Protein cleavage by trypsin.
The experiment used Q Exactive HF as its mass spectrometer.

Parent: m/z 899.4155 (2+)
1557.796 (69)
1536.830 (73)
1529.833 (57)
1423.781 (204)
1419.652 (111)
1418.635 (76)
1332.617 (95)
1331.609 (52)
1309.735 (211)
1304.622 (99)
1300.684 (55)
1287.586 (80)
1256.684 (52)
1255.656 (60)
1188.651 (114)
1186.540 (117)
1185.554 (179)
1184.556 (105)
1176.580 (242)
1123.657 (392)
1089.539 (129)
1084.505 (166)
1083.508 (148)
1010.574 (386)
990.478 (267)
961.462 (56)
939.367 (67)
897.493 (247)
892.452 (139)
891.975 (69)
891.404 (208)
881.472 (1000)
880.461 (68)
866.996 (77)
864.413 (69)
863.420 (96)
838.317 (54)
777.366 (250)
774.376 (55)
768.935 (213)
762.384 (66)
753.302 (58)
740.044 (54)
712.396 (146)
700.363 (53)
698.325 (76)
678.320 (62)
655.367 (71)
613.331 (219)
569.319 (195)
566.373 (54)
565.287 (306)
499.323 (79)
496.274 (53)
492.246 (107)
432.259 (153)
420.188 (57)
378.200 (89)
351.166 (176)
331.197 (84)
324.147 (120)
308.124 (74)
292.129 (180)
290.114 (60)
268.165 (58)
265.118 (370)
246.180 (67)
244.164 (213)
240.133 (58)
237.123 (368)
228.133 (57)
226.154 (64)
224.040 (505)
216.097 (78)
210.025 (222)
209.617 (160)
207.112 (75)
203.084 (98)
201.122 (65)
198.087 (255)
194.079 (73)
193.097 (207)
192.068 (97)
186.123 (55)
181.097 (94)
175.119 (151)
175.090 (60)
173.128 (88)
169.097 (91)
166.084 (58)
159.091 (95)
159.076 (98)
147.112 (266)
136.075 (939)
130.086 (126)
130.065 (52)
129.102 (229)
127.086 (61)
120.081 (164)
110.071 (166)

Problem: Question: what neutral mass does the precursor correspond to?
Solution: 1796.816 Da [(m/z − 1.00728) × 2].

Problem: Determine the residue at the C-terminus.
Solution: R, arginine.

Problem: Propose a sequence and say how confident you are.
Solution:
1. AMYQQSVVNPDGFWR [90%]

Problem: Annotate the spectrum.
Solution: 120.08 = Imm-F | 136.08 = Imm-Y | 159.09 = Imm-W | 175.09 = a2 | 175.12 = y1 | 203.08 = b2 | 420.19 = internal-YQQ | 565.29 = y4 | 777.37 = y6 | 891.40 = y7 | 990.48 = y8 | 1089.54 = y9 | 1176.58 = y10

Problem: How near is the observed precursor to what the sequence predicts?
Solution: Error -7.8 ppm vs. calculated m/z 899.4225.

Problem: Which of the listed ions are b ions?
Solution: b2.

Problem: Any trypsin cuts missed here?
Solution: The peptide contains none.